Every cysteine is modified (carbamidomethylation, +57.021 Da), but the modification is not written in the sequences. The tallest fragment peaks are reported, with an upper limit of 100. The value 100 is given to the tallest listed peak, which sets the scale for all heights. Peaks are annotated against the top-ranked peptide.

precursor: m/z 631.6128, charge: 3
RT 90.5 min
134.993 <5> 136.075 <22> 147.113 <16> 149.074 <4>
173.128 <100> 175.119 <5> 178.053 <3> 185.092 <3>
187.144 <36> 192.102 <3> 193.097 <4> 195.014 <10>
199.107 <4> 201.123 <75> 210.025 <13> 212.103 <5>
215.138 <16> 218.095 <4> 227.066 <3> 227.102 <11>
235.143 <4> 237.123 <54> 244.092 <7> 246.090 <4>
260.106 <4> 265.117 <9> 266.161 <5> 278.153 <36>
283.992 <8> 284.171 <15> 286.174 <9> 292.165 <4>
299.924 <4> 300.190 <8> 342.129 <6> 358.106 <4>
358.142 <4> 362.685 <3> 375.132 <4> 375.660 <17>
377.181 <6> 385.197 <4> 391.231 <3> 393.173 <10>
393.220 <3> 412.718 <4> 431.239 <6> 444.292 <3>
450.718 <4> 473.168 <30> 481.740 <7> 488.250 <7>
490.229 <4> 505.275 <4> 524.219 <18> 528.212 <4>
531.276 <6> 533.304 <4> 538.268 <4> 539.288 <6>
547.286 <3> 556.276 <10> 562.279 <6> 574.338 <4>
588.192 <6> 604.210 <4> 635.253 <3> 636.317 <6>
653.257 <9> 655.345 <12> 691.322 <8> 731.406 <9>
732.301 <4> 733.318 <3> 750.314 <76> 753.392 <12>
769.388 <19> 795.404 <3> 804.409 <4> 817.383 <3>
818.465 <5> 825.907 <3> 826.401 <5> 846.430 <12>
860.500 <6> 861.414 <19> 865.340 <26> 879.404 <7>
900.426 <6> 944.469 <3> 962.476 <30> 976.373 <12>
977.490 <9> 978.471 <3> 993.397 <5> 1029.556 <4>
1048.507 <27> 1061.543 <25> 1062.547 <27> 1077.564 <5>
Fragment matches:
  147.113 y1 +K
  278.153 y2 +M
  524.219 y4 +MD
  653.257 y5 +E
  750.314 y6 +P
  375.660 y6++
  865.340 y7 +D
  993.397 y8 +Q
  265.117 b2 +TY
  556.276 b4 +KY
  655.345 b5 +V
  769.388 b6 +N
  385.197 b6++
  900.426 b7 +M
  450.718 b7++
  635.253 y5-H2O
  732.301 y6-H2O
  976.373 y8-NH3
  538.268 b4-H2O
  237.123 a2
  342.129 internal DPE
  358.142 internal PEM
  375.132 internal MQD
  377.181 internal YVN
  391.231 internal KYV
  473.168 internal DPEM
  505.275 internal KYVN
  604.210 internal PEMDM
  136.075 imm(Y)
Candidate peptides: {"TYKYVNMQDPEMDMK": "99%"}
Formula: C81H125N19O27S3; Theoretical neutral mass: 1891.8154 Da; Mass error: +0.6 ppm; Cleavages seen: 11 of 14; Taxon: Homo sapiens; Order taken from the database: T1-Y2, K3-Y4, M12-D13

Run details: Species listed for the study: Homo sapiens and Mus musculus. Digested with trypsin. Recorded on Q Exactive.